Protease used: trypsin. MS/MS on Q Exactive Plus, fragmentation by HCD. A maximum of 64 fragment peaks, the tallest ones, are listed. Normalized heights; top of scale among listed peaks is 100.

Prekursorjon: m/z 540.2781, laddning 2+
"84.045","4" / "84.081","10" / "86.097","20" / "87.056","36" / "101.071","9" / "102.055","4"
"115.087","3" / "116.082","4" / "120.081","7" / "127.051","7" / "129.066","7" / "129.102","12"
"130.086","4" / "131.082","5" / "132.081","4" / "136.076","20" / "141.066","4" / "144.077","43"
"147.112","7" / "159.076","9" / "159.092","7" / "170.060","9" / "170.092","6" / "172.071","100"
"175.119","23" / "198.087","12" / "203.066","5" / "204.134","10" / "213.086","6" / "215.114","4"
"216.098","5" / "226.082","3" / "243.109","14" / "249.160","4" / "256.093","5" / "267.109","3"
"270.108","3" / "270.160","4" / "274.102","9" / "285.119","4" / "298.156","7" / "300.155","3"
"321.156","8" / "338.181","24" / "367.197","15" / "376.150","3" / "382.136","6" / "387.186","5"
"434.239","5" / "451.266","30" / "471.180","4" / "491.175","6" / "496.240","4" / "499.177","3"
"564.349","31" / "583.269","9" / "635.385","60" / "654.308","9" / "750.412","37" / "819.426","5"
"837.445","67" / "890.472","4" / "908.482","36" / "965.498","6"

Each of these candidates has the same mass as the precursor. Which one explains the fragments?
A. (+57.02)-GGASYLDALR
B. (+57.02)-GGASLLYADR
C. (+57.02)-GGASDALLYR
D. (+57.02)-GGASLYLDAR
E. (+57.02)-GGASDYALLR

Chosen: C ((+57.02)-GGASDALLYR). The b and y ions that match come to 7 for A, 7 for B, 11 for C, 7 for D and 8 for E.

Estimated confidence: probable
Annotated peaks:
ion	m/z
b2	172.071
y7	837.445
y5	635.385
a2	144.077
y6	750.412
a1	87.056
y8	908.482
y4	564.349
y3	451.266
y2	338.181
y1	175.119
immonium Y	136.076
immonium L/I	86.097
y6-NH3 2+	367.197
b3	243.109
int GAS-H2O	198.087
int AS	159.076
int GA-CO	101.071
int ASD	274.102
y2-NH3	321.156
int GA	129.066
y9	965.498
int AS-CO	131.082
y7-H2O	819.426
int SD	203.066
int GAS	216.098
y3-NH3	434.239
int ASD-H2O	256.093
int SDAL	387.186
y8-H2O	890.472
int AS-H2O	141.066
a3	215.114
int DAL	300.155